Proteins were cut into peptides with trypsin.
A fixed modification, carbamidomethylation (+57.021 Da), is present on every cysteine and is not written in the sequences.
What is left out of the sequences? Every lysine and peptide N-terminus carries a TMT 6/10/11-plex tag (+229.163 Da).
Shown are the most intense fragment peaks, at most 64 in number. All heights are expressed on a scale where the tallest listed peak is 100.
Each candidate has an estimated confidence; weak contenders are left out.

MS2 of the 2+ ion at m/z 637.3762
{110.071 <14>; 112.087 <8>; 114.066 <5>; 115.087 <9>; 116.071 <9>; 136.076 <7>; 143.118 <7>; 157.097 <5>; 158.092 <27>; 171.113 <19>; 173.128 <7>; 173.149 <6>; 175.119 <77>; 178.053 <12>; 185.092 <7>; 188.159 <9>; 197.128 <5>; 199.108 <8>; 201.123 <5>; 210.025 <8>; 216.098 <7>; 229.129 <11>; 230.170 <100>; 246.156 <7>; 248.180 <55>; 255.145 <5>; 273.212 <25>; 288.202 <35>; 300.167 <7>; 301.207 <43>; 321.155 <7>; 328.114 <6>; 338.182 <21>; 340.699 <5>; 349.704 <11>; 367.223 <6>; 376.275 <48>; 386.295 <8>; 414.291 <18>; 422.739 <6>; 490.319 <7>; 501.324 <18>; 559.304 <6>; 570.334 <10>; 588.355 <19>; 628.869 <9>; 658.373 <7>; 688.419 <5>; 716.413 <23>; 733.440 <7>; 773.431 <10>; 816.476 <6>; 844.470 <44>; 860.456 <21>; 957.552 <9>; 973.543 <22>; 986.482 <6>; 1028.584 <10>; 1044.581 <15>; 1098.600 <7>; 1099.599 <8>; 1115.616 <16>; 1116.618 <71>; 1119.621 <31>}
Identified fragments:
y1 +R	175.119
y2 +A	246.156
y7	773.431
y8 +S	860.456
y9 +L	973.543
b1 +A	301.207
b2 +L	414.291
b3 +S	501.324
b4 +S	588.355
b5 +Q	716.413
b6 +Q	844.470
b7 +L	957.552
b8 +A	1028.584
y1-17	158.092
y2-17	229.129
y3-17	300.167
a1	273.212
a2	386.295
a5	688.419
a6	816.476
immonium R-17	112.087
tag ion	230.170
Proposed sequence: ALSSQQLAAR (99%)
Modified residues: only the fixed ones; Chemical formula: C51[13C]4H97N16[15N]O17; Calculated mass: 1272.7353 Da; Mass error: +2.0 ppm; Share of listed intensity explained: 48%; Bonds covered: 9 of 9; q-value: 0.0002; Observed mass: 1272.738 Da